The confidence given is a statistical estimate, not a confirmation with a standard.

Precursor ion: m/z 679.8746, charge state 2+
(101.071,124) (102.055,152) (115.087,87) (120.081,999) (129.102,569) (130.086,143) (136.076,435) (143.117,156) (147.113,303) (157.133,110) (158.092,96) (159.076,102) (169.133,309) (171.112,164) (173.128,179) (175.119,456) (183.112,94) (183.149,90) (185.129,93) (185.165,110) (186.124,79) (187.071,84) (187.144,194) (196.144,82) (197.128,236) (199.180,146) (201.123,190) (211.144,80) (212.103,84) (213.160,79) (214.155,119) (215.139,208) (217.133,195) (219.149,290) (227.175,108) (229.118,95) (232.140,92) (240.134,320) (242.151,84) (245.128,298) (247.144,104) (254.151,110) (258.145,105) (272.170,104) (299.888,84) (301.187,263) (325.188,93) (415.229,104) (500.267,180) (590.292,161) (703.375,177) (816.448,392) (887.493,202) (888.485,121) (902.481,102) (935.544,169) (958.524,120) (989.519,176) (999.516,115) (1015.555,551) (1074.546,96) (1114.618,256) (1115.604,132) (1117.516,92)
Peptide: FPVGAALLTQEGR
Chance of being right: 0.99
Formula: C61H99N17O18
Monoisotopic mass: 1357.7354 Da
Matched intensity: 38%
Species: Homo sapiens
Residues the ladder does not order: F1-P2, T9-E11
Identified fragments: 120.081 -> imm(F), 1015.555 -> y10+, 175.119 -> y1+, 816.448 -> y7+, 245.128 -> b2+, 1114.618 -> y11+, 887.493 -> y8+, 217.133 -> a2+, 703.375 -> y6+, 590.292 -> y5+, 102.055 -> imm(E), 101.071 -> imm(Q), 958.524 -> y9+, 254.151 -> internal-PVG, 158.092 -> y1-NH3+, 325.188 -> internal-PVGA, 232.140 -> y2+

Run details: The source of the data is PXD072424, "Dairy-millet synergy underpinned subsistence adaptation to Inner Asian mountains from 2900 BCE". In terms of species, the sample is from Homo sapiens. Palaeoproteomic analysis of archaeological human dental calculus from a long-used mountain cemetery, spanning about 3000 BCE to 1400 CE. It traces dairy consumption, including the milk species, over time alongside isotope evidence for millet consumption. Each run is calculus from one individual, with one individual injected twice. Conditions of this sample: material: dental calculus; extract: EDTA demineralization, FASP tryptic digest. The proteins had been digested by trypsin. The mass spectrometer was Q Exactive HF.